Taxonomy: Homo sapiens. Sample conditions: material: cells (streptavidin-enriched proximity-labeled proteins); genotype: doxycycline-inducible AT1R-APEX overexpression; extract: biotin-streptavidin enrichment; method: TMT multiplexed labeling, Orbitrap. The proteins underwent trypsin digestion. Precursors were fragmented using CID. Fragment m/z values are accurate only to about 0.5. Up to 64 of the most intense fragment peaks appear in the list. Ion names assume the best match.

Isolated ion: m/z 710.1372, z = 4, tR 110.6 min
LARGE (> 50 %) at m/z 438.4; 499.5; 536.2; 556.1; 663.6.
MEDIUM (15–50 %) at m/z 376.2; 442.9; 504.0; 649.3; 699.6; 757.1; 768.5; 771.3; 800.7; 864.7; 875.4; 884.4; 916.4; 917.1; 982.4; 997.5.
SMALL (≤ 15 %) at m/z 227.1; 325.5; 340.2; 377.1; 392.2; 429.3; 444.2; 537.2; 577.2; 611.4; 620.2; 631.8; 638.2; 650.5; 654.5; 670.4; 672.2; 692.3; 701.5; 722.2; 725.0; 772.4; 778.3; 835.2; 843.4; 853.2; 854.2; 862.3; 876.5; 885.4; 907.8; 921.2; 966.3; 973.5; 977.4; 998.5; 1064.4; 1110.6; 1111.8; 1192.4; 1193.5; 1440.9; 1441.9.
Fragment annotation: 376.2 is y1+ +K[TMT6plex], 536.2 is y2+ +C[Carbamidomethyl], 649.3 is y3+ +I, 778.3 is y4+ +E, 875.4 is y5+ +P, 438.4 is y5++, 504.0 is y6++ +M, 577.2 is y7++ +F, 699.6 is y9++ +PF, 757.1 is y10++ +D, 800.7 is y11++ +S, 864.7 is y12++ +Q, 921.2 is y13++ +L, 977.4 is y14++ +L, 672.2 is b4+, 771.3 is b5+ +V, 884.4 is b6+ +L, 442.9 is b6++, 997.5 is b7+ +L, 499.5 is b7++, 1110.6 is b8+ +L, 663.6 is b10++ +QS, 916.4 is b14++, 982.4 is b15++ +M, 973.5 is b15-H2O++ or b15-NH3++, 377.1 is y1+ 13C, 537.2 is y2+ 13C, 650.5 is y3+ 13C, 772.4 is b5+ 13C, 876.5 is y5+ 13C, 885.4 is b6+ 13C, 998.5 is b7+ 13C, 1111.8 is b8+ 13C
Peptide matches:
  [TMT6plex]-EELAVLLLQSDPFFMPEIC[Carbamidomethyl]K[TMT6plex] 99%
Mass error: +1.3 ppm; Share of listed intensity explained: 78%; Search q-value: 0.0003; Organism: Homo sapiens; Residues the ladder does not order: E1-A4, P12-F13